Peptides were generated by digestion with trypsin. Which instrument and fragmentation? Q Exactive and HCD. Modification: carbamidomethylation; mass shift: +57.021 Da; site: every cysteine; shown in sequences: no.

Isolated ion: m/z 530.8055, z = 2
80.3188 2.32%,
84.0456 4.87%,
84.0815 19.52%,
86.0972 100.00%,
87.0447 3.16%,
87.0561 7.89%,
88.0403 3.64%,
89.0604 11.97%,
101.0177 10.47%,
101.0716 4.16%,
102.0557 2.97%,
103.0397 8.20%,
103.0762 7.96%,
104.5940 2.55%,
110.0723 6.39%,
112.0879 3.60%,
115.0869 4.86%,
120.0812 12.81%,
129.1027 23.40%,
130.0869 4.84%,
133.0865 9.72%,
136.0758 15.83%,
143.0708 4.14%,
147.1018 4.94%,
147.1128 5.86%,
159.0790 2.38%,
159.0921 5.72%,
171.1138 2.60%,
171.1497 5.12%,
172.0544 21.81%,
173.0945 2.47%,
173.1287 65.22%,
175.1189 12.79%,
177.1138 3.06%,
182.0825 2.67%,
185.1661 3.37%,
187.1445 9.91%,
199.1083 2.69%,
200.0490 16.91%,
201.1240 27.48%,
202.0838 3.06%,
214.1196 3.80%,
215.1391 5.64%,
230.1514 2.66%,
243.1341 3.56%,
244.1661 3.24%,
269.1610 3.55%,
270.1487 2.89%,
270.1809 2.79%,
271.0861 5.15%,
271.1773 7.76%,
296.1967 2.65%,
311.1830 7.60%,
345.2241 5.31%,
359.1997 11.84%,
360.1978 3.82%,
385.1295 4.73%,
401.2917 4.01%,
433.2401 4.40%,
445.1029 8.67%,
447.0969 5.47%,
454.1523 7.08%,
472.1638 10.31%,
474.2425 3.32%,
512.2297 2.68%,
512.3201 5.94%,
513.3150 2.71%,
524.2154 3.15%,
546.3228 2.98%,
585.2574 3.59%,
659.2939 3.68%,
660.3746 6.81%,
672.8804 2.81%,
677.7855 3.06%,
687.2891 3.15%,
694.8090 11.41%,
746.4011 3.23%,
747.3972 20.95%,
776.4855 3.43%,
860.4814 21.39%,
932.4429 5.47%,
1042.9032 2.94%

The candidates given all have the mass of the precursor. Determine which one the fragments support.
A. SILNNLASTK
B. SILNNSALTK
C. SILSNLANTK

C

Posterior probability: 0.99
Fragment annotation: imm(K-NH3) = 84.0815, imm(L/I) = 86.0972, imm(N) = 87.0561, y1-H2O = 129.1027, y1-NH3 = 130.0869, y1 = 147.1128, a2 = 173.1287, b2 = 201.1240, y2-H2O = 230.1514, b3-H2O = 296.1967, y4 = 433.2401, y5 = 546.3228, y6 = 660.3746, y7 = 747.3972, y8 = 860.4814